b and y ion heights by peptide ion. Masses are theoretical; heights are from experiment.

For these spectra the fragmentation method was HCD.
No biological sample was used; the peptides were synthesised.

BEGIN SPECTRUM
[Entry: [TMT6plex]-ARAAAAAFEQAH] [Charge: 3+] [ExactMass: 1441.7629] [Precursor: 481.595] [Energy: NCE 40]
#m/z, rel_int, annotation
156.077, 9999, y_1
227.114, 1300, y_2
229.158, 400, b_2++
300.195, 100, b_4++
301.207, 100, b_1
335.714, 300, b_5++
371.232, 1200, b_6++
406.751, 3999, b_7++
457.308, 100, b_2
480.285, 2800, b_8++
544.806, 2900, b_9++
608.835, 600, b_10++
670.420, 100, b_5
741.457, 400, b_6
812.494, 1300, b_7
959.562, 300, b_8
1088.605, 500, b_9
END SPECTRUM

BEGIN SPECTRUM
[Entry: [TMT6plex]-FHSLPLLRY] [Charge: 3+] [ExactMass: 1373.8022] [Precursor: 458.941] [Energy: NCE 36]
#m/z, rel_int, annotation
257.652, 4399, b_2++
301.168, 2700, b_3++
331.205, 800, y_5++
338.182, 400, y_2
357.710, 100, b_4++
377.239, 3701, b_1
451.266, 1700, y_3
514.298, 3999, b_2
564.350, 2800, y_4
601.330, 3000, b_3
661.403, 9999, y_5
714.414, 300, b_4
774.487, 500, y_6
861.519, 300, y_7
END SPECTRUM

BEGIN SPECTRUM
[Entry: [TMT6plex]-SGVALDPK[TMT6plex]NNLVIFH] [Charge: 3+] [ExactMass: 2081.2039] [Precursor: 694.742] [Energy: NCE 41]
#m/z, rel_int, annotation
156.077, 9999, y_1
303.145, 2400, y_2
317.202, 500, b_1
374.224, 700, b_2
416.229, 400, y_3
473.292, 1600, b_3
544.329, 2400, b_4
613.879, 700, b_8++
657.413, 900, b_5
670.901, 800, b_9++
727.922, 4099, b_10++
772.440, 5200, b_6
784.464, 1999, b_11++
833.998, 900, b_12++
890.540, 100, b_13++
END SPECTRUM

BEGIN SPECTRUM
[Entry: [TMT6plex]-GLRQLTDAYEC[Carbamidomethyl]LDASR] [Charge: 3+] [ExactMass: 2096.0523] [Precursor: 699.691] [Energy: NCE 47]
#m/z, rel_int, annotation
175.119, 7299, y_1
262.151, 1200, y_2
278.692, 2700, b_3++
287.192, 1800, b_1
333.188, 9999, y_3
342.721, 800, b_4++
399.263, 500, b_5++
400.276, 2600, b_2
448.215, 1500, y_4
449.787, 500, b_6++
507.301, 9901, b_7++
542.819, 2500, b_8++
556.377, 2099, b_3
561.299, 700, y_5
624.351, 1200, b_9++
688.872, 1100, b_10++
721.330, 1300, y_6
768.888, 200, b_11++
850.372, 700, y_7
898.567, 100, b_6
1013.436, 200, y_8
1013.594, 1300, b_7
1199.500, 200, y_10
END SPECTRUM

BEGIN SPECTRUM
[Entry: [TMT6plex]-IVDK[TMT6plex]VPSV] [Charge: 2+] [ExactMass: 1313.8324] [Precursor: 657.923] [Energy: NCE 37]
#m/z, rel_int, annotation
205.118, 500, y_2
302.171, 2300, y_3
343.254, 4799, b_1
401.239, 300, y_4
442.323, 1800, b_2
457.807, 6498, b_4++
507.342, 9999, b_5++
555.868, 900, b_6++
557.350, 6000, b_3
599.384, 2199, b_7++
758.497, 3701, y_5
873.524, 1200, y_6
914.608, 1100, b_4
972.593, 1899, y_7
1013.676, 800, b_5
END SPECTRUM

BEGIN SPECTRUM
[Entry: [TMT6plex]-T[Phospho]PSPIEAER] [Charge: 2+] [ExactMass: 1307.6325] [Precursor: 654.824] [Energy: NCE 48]
#m/z, rel_int, annotation
175.119, 9999, y_1
304.162, 600, y_2
357.693, 200, y_6++
375.199, 3999, y_3
504.241, 1000, y_4
508.237, 300, b_2
617.325, 400, y_5
714.378, 2800, y_6
801.410, 1200, y_7
898.463, 2700, y_8
END SPECTRUM

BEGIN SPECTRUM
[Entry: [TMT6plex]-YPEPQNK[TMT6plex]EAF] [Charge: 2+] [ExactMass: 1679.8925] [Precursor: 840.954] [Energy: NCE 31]
#m/z, rel_int, annotation
393.234, 7201, b_1
490.286, 300, b_2
531.793, 1400, y_7++
619.329, 2700, b_3
644.840, 900, y_9++
658.374, 700, b_7++
722.895, 2700, b_8++
723.424, 1500, y_4
758.414, 1899, b_9++
837.467, 1100, y_5
844.440, 400, b_5
958.483, 200, b_6
965.525, 300, y_6
1062.578, 6201, y_7
1191.621, 500, y_8
1288.673, 9999, y_9
END SPECTRUM

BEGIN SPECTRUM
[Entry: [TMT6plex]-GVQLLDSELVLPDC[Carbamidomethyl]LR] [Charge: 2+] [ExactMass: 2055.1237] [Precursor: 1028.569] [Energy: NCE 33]
#m/z, rel_int, annotation
175.119, 3200, y_1
287.192, 2600, b_1
288.203, 700, y_2
386.260, 5297, b_2
448.234, 9999, y_3
514.319, 6298, b_3
563.261, 400, y_4
627.403, 4799, b_4
660.313, 5800, y_5
740.487, 2800, b_5
773.397, 2800, y_6
855.514, 7201, b_6
872.466, 1100, y_7
942.546, 800, b_7
985.550, 1800, y_8
1071.588, 2300, b_8
1114.593, 400, y_9
1184.672, 1899, b_9
1201.625, 3601, y_10
1283.741, 2099, b_10
1316.651, 1300, y_11
1396.825, 1500, b_11
1429.736, 1000, y_12
1542.820, 500, y_13
1608.905, 300, b_13
1670.878, 300, y_14
END SPECTRUM

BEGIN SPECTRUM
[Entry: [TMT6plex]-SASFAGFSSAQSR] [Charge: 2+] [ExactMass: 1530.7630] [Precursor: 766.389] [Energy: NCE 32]
#m/z, rel_int, annotation
175.119, 7099, y_1
262.151, 1500, y_2
317.202, 8300, b_1
388.239, 6699, b_2
390.210, 900, y_3
461.247, 1400, y_4
475.271, 7597, b_3
548.279, 1899, y_5
622.340, 6601, b_4
635.311, 3200, y_6
693.377, 7900, b_5
750.398, 9999, b_6
782.379, 2199, y_7
839.401, 7299, y_8
897.467, 5898, b_7
910.438, 7299, y_9
984.499, 4599, b_8
1057.506, 5400, y_10
1071.531, 3000, b_9
1142.568, 3300, b_10
1144.538, 7997, y_11
1215.575, 6899, y_12
1270.627, 2300, b_11
1357.659, 3798, b_12
END SPECTRUM

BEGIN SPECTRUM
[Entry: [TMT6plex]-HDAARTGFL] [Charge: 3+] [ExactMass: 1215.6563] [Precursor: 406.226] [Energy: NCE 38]
#m/z, rel_int, annotation
132.102, 7499, y_1
184.118, 6899, b_1++
241.632, 6801, b_2++
277.150, 2700, b_3++
279.170, 1000, y_2
312.669, 600, b_4++
367.229, 8900, b_1
390.719, 3999, b_5++
441.243, 1999, b_6++
469.754, 9999, b_7++
482.256, 7402, b_2
543.288, 1400, b_8++
553.293, 1899, b_3
593.341, 1000, y_5
624.330, 1899, b_4
664.378, 2800, y_6
735.415, 1600, y_7
850.442, 600, y_8
938.501, 500, b_7
END SPECTRUM

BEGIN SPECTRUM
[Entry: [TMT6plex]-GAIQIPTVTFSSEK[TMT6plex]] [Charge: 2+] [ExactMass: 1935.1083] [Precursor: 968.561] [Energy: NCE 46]
#m/z, rel_int, annotation
287.192, 3701, b_1
358.229, 9999, b_2
376.276, 1899, y_1
471.313, 7299, b_3
505.318, 500, y_2
592.350, 700, y_3
599.371, 7402, b_4
679.382, 700, y_4
712.456, 700, b_5
826.451, 300, y_5
927.498, 300, y_6
1224.667, 200, y_9
END SPECTRUM